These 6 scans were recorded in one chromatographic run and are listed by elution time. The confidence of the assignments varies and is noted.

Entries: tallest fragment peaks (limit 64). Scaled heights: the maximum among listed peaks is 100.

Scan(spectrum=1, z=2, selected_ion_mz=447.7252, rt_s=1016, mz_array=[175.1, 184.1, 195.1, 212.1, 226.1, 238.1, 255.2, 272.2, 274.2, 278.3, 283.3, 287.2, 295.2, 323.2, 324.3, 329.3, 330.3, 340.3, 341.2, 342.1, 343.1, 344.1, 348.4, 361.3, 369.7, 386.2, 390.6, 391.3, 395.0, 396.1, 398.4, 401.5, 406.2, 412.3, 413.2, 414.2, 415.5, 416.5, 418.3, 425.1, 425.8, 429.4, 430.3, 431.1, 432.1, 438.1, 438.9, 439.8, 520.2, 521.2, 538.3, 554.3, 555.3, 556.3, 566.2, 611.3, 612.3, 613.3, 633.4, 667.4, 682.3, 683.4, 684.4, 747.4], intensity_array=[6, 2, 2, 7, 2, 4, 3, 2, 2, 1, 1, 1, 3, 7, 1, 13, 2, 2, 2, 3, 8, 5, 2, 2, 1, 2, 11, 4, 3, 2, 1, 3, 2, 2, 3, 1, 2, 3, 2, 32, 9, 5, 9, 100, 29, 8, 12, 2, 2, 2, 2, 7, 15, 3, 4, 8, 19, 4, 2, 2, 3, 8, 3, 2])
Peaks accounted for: 175.1 (y1 +R), 272.2 (y2 +P), 329.3 (y3 +G), 554.3 (y5 +PQ), 611.3 (y6 +G), 341.2 (b4), 438.1 (b5 +P), 566.2 (b6 +Q), 255.2 (y2-NH3), 323.2 (b4-H2O), 438.9 (parent-H2O^2)
Peptide call: GP[Oxidation]P[Oxidation]GPQGPR
Chance of being right: 40%
Close rivals: none in contention

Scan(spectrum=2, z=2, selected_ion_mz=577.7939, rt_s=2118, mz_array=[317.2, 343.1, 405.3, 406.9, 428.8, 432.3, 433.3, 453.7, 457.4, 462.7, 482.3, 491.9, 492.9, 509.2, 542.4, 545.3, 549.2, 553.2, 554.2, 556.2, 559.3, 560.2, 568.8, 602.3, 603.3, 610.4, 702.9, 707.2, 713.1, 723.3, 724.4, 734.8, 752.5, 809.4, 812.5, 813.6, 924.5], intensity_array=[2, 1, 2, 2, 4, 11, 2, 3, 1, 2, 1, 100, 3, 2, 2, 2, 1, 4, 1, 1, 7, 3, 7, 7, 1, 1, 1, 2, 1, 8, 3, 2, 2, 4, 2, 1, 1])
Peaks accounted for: 432.3 (y4), 545.3 (y5 +L), 602.3 (y6 +G), 812.5 (y8 +PL), 491.9 (y10^2 +P[Oxidation]G), 553.2 (b6), 723.3 (b8 +GL), 568.8 (parent-H2O^2), 433.3 (y4 iso1), 554.2 (b6 iso1), 603.3 (y6 iso1), 724.4 (b8 iso1), 813.6 (y8 iso1)
Peptide call: GDP[Oxidation]GPLGLP[Oxidation]GSR
Chance of being right: 75%
Close rivals: none in contention

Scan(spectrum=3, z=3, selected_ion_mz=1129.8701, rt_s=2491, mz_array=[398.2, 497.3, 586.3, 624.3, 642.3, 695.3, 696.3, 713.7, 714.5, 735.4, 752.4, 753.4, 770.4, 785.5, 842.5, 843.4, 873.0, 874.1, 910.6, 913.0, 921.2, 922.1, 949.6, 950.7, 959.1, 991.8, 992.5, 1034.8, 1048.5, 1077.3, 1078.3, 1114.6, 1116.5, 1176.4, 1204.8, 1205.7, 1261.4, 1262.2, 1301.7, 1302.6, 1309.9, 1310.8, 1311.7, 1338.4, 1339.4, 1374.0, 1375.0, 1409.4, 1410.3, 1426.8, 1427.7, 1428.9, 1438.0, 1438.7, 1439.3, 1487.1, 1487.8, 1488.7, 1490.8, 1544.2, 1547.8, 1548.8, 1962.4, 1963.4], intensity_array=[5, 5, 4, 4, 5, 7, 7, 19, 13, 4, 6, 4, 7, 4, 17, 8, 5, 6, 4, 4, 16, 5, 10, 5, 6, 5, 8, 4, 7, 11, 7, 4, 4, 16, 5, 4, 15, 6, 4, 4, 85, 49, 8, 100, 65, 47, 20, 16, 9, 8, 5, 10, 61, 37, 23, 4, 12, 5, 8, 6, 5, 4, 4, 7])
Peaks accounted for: none
Peptide call: unidentified

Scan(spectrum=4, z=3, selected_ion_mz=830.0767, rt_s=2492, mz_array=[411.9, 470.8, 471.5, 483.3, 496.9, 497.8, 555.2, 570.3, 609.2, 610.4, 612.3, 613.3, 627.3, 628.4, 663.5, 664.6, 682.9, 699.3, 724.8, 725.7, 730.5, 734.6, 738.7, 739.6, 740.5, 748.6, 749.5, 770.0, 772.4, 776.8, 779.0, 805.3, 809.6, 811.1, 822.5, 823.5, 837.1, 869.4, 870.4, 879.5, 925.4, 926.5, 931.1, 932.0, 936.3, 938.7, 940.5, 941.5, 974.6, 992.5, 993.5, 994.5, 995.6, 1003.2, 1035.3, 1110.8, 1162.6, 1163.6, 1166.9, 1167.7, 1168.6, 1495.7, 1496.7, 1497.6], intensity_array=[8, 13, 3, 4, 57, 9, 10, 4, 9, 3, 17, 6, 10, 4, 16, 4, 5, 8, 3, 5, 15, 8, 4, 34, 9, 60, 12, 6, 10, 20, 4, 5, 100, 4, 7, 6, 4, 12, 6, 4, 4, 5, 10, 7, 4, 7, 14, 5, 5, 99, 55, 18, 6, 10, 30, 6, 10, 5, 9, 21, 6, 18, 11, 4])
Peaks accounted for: none
Peptide call: none found

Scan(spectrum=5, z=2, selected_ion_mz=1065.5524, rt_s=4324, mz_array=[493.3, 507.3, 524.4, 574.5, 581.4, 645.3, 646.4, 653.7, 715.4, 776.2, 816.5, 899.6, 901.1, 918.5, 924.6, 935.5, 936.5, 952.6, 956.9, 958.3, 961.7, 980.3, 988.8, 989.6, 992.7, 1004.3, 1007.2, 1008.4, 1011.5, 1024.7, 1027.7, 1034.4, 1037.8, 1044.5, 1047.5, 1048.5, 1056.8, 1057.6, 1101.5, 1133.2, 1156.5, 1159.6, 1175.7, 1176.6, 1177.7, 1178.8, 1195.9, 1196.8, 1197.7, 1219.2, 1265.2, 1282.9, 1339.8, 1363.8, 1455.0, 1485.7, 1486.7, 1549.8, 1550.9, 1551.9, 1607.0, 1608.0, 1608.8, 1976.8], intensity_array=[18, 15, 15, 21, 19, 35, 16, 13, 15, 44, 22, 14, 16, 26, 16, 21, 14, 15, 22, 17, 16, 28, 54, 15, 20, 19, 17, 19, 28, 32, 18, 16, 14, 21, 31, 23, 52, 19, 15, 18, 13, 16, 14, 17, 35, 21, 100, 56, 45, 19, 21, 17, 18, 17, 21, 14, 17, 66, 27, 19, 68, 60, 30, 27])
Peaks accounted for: 574.5 (y6), 645.3 (y7 +A), 1195.9 (y13), 1282.9 (y14 +S), 1339.8 (y15 +G), 1549.8 (y17 +PP[Oxidation]), 1607.0 (y18 +G), 988.8 (y22^2), 524.4 (b6), 581.4 (b7 +G), 935.5 (b11), 1485.7 (b17), 507.3 (b6-NH3), 918.5 (b11-NH3), 1056.8 (parent-H2O^2), 646.4 (y7 iso1), 936.5 (b11 iso1), 1196.8 (y13 iso1), 1550.9 (y17 iso1), 1608.0 (y18 iso1)
Peptide call: GPP[Oxidation]GAQGPP[Oxidation]GSP[Oxidation]GPLGIAGLTGAR
Chance of being right: 35%
Close rivals: none in contention

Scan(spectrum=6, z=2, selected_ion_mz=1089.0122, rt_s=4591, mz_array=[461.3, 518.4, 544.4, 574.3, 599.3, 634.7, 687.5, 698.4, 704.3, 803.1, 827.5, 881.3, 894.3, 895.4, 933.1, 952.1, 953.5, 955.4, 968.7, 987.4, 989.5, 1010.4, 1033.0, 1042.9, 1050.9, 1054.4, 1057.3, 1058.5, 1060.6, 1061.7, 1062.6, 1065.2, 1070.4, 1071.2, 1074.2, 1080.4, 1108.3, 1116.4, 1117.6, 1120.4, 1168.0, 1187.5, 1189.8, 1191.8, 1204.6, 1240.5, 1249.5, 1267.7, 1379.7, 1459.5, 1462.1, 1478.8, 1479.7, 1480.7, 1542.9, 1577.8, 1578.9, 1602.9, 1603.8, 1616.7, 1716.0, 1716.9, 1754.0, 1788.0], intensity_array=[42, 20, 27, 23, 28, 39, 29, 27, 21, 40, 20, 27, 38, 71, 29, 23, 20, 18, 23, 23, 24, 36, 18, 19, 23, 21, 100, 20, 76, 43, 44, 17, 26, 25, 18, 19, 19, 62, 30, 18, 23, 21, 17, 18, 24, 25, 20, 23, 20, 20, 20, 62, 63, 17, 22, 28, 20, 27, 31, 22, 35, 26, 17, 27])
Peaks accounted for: 461.3 (y4), 574.3 (y5 +I), 687.5 (y6 +L), 1060.6 (y9 +PYL), 1189.8 (y10 +E), 1478.8 (y12 +C[Carbamidomethyl]E), 1577.8 (y13 +V), 1788.0 (y15 +PI), 894.3 (y15^2), 952.1 (y16^2 +D), 599.3 (b5), 698.4 (b6 +V), 987.4 (b8 +C[Carbamidomethyl]E), 1116.4 (b9 +E), 1602.9 (b13), 1716.0 (b14 +I), 1061.7 (y9 iso1), 1117.6 (b9 iso1), 1479.7 (y12 iso1), 1578.9 (y13 iso1), 1603.8 (b13 iso1), 1716.9 (b14 iso1)
Peptide call: C[Carbamidomethyl]IDPIVC[Carbamidomethyl]EEPYLLIGDNR via the M+1 peak
Chance of being right: 65%
Close rivals: none in contention

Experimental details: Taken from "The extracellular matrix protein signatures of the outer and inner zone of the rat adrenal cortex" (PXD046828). Source species: Rattus norvegicus. The study compares the extracellular matrix proteome of the outer fraction (capsule, subcapsular cells and zona glomerulosa) and the inner fraction (zona fasciculata/reticularis) of the rat adrenal cortex after decellularization. Samples from male and female rats (three pooled samples per sex and fraction, five animals each) were also compared by sex using label-free quantification. Sample details: strain: Sprague-Dawley; extract: decellularized extracellular matrix; sex: female. Enzymatic digestion was performed using trypsin. Fragmentation: CID; instrument: LTQ Orbitrap Velos. Fragment m/z values are accurate only to about 0.5.